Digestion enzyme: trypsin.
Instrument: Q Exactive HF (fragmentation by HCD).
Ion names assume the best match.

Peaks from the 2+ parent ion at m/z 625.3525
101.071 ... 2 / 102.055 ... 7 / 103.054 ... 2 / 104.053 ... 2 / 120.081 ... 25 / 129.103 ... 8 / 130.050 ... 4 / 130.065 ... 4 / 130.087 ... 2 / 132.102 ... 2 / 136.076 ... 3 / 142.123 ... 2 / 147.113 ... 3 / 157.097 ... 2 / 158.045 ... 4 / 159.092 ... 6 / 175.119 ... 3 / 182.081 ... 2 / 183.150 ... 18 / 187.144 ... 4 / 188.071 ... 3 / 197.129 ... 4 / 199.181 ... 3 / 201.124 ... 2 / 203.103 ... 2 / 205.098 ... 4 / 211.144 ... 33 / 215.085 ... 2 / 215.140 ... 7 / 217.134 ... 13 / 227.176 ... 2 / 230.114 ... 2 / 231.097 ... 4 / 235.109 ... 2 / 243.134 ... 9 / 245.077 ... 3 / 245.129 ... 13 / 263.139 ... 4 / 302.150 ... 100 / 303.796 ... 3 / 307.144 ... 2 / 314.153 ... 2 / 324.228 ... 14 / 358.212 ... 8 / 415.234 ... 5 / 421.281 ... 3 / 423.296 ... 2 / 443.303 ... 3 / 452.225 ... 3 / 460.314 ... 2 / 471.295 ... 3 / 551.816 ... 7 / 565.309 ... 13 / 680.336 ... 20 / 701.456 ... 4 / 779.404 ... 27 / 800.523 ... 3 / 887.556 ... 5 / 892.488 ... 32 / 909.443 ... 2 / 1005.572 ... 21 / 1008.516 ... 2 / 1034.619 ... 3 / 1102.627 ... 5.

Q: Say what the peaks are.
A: F immonium at 120.081, Y immonium at 136.076, y1 at 175.119, a2 at 217.134, b2 at 245.129, PLL internal at 324.228, b3 at 358.212, PLLV internal at 423.296, a4 at 443.303, y3 at 452.225, b4 at 471.295, y9^2+ at 551.816, y4 at 565.309, y5 at 680.336, y6 at 779.404, y7 at 892.488, y8 at 1005.572, y9 at 1102.627

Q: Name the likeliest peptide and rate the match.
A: FPLLVDLYNR (prob. 99%)

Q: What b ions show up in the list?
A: b2, b3 and b4.

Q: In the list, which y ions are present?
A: y1, y3, y4, y5, y6, y7, y8 and y9.

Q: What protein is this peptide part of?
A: Hematopoietic prostaglandin D synthase-like isoform X1 (LOC116306881, A0A6P8J0A8, Actinia tenebrosa), residues 184 to 193.

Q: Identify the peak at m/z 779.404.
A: What appears at m/z 779.404 is y6, namely the last 6 residues (VDLYNR), charge 1+.